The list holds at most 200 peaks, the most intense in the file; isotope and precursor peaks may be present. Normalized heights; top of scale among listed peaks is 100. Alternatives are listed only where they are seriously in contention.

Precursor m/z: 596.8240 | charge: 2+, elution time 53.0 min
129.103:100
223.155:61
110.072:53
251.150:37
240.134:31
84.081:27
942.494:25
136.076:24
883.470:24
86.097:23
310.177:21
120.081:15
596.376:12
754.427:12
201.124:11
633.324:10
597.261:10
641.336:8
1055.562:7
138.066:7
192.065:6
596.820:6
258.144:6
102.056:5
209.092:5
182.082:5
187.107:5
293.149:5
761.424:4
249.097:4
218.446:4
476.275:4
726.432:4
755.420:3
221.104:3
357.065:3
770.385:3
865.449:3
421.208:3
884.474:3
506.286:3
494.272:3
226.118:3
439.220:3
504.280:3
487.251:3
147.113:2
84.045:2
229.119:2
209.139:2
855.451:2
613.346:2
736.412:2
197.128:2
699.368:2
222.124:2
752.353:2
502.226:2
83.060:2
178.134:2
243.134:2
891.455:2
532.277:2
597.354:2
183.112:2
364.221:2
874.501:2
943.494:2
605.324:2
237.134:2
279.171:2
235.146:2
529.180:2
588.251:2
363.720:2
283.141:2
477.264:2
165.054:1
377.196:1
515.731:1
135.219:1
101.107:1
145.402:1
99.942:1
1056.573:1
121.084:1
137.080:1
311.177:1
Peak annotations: y1 +Y 182.082, y2 +K 310.177, y3 +E 439.220, y5 +FI 699.368, y7 +KD 942.494, b2 +HI 251.150, b4 +KD 494.272, b5 +F 641.336, b6 +I 754.427, b7 +E 883.470, b8++ +K 506.286, y2-NH3 293.149, y3-H2O 421.208, b6-H2O 736.412, b7-H2O 865.449, a2 223.155, a5 613.346, a6 726.432, p++ 596.820, internal EK-H2O 240.134, internal IE 243.134, internal EK 258.144, internal IKDF 504.280, immonium E-H2O 84.045, immonium K-NH3 84.081, immonium L/I 86.097, immonium K 101.107, immonium E 102.056, immonium H 110.072, immonium F 120.081, immonium Y 136.076, immonium F 13C 121.084, immonium Y 13C 137.080, y2 13C 311.177, b7 13C 884.474, y7 13C 943.494
Match: HIKDFIEKY
Assignment confidence: 99%
PTMs: none; Chemical formula: C57H85N13O15; Share of listed intensity explained: 62%; Precursor neutral mass: 1191.633 Da

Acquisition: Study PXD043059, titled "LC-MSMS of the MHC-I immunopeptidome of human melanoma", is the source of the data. Source organism: Homo sapiens. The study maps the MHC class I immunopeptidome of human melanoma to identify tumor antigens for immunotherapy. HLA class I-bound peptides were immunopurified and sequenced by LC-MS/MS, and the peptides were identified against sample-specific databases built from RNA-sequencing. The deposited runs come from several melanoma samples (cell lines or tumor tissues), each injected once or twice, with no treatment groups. Experimental condition: extract: MHC class I immunoprecipitated peptides. The peptides were not produced by a protease digestion step. Data were collected on orbitrap.